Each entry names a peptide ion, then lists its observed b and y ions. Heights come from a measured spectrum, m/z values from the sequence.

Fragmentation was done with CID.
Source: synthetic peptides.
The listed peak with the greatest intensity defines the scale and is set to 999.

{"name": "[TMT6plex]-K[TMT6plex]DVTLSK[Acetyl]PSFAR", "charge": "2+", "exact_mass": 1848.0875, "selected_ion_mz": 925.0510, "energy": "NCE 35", "mz": [393.22,474.27,524.79,551.85,574.33,577.31,587.43,631.84,636.90,685.43,702.46,728.94,747.41,801.52,802.48,834.45,838.00,902.57,947.53,1015.66,1048.58,1102.69,1147.65,1262.67,1272.79,1456.88,1603.95,1674.98], "y": [10,10,20,30,10,270,220,30,140,30,999,60,110,190,140,220,170,310,160,160,140,130,709,240,270,50,30,110], "ion": ["y3","y8²⁺","y9²⁺","b6²⁺","y10²⁺","y5","b1","y11²⁺","b7²⁺","b8²⁺","b2","b9²⁺","y6","b3","b10²⁺","y7","b11²⁺","b4","y8","b5","y9","b6","y10","y11","b7","b9","b10","b11"]}

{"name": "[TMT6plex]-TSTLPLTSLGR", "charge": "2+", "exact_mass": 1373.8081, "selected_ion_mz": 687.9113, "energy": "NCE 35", "mz": [232.14,331.22,345.22,418.25,432.26,519.30,533.30,632.38,646.39,729.43,743.44,842.52,856.53,943.57,957.57,1030.60,1044.60,1143.68,1200.70], "y": [20,160,30,130,60,460,100,999,40,40,969,250,230,140,210,100,490,50,150], "ion": ["y2","b1","y3","b2","y4","b3","y5","b4","y6","b5","y7","b6","y8","b7","y9","b8","y10","b9","b10"]}

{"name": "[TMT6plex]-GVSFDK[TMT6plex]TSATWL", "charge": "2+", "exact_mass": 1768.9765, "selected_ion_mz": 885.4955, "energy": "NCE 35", "mz": [287.19,386.26,473.29,546.83,575.82,597.35,620.36,640.87,676.38,678.35,726.91,735.39,819.95,1035.60,1092.65,1150.63,1193.69,1280.73,1297.70,1351.76,1384.73,1452.81,1483.80], "y": [40,90,70,80,40,150,40,330,390,10,819,999,839,729,40,80,40,30,50,50,130,30,30], "ion": ["b1","b2","b3","b6²⁺","y8²⁺","b7²⁺","b4","b8²⁺","b9²⁺","y6","b10²⁺","b5","b11²⁺","y7","b6","y8","b7","b8","y9","b9","y10","b10","y11"]}

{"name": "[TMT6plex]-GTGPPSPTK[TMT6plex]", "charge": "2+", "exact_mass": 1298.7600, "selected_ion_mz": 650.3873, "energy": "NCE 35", "mz": [287.19,331.21,376.28,379.73,388.24,428.26,445.26,456.77,477.32,507.30,542.31,574.38,639.37,661.41,726.40,758.46,823.45,855.51,912.54,924.50,1013.58], "y": [210,50,829,10,400,300,719,40,110,80,190,999,70,220,559,480,40,959,589,330,180], "ion": ["b1","y4²⁺","y1","y5²⁺","b2","y6²⁺","b3","y7²⁺","y2","y8²⁺","b4","y3","b5","y4","b6","y5","b7","y6","y7","b8","y8"]}

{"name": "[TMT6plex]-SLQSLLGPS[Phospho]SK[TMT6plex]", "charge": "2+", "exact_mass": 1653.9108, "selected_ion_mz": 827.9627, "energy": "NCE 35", "mz": [317.20,376.28,392.69,430.29,449.24,463.31,505.78,549.29,558.34,613.32,630.31,645.38,669.87,727.36,758.46,784.38,871.55,897.46,928.57,1010.55,1097.58,1192.62,1225.64,1279.65], "y": [100,999,40,210,40,529,50,70,300,70,240,170,310,170,569,909,999,170,420,50,170,20,20,180], "ion": ["b1","y1","y5²⁺","b2","y6²⁺","y2","y7²⁺","y8²⁺","b3","y9²⁺","y3","b4","y10²⁺","y4","b5","y5","b6","y6","b7","y7","y8","b9","y9","b10"]}